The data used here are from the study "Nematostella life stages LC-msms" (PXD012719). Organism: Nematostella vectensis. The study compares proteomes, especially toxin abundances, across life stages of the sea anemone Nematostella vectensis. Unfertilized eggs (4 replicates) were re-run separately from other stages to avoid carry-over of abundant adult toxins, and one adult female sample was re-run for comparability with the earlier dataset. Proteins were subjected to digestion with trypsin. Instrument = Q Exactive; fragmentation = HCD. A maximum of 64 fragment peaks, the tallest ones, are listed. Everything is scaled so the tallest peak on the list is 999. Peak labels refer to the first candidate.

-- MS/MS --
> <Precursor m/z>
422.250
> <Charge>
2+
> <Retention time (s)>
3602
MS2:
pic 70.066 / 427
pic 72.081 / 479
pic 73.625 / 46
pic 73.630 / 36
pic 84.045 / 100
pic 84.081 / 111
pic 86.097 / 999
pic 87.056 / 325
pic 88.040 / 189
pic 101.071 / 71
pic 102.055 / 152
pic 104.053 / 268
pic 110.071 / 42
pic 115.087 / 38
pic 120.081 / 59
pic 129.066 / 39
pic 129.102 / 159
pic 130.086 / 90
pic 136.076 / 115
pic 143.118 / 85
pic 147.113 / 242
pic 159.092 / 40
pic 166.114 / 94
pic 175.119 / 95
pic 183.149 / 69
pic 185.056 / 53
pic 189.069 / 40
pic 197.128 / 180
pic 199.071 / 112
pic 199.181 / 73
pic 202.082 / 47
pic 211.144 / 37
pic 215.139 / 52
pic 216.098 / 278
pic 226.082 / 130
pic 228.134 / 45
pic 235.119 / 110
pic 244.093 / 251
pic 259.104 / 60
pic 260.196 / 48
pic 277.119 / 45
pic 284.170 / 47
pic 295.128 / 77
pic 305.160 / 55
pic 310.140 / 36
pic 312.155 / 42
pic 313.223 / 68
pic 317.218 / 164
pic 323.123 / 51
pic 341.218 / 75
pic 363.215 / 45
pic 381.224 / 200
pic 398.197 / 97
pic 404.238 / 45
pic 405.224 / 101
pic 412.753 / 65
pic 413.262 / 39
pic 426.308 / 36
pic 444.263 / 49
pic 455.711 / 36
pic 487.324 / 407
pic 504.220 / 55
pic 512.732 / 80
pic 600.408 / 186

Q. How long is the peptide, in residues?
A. A total of 8 residues.

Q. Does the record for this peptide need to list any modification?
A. None to report.

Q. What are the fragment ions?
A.
84.045	immonium E-H2O
84.081	immonium K-NH3
86.097	immonium L/I
87.056	a(1)
102.055	immonium E
129.102	y(1)-H2O
130.086	y(1)-NH3
147.113	y(1)
216.098	a(2)
226.082	b(2)-H2O
228.134	int. GLG
244.093	b(2)
260.196	y(2)
317.218	y(3)
341.218	int. IGLG
487.324	y(5)
600.408	y(6)

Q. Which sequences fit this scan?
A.
1. NEIGLGIK - 99%